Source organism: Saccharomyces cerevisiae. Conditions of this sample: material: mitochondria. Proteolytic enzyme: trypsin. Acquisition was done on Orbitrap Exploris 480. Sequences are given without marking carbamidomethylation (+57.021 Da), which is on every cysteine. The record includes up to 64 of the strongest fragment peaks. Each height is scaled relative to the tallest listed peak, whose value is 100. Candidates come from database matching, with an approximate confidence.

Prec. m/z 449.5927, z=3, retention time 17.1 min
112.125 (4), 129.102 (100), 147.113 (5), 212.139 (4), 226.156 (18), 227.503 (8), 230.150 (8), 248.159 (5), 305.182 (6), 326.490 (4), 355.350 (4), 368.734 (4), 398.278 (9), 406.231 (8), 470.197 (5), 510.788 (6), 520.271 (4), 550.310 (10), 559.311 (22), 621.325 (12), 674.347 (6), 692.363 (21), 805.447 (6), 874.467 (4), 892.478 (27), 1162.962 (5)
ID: TKPKSIATNTGTK (confidence 99%)
PTMs: none | Chemical formula: C57H103N17O20 | Monoisotopic mass: 1345.7565 Da | Mass error: -0.2 ppm | Species: Saccharomyces cerevisiae | Observed mass: 1345.756 Da | Residues the ladder does not order: T1-K2
Labelled peaks:
mz,ion
129.102,y1-18
147.113,y1
212.139,b2-18
226.156,int. KP
230.150,b2
248.159,y2
305.182,y3
406.231,y4
510.788,y10^2
520.271,y5
550.310,b11^2
559.311,y11^2
621.325,y6
674.347,y7-18
692.363,y7
805.447,y8
874.467,y9-18
892.478,y9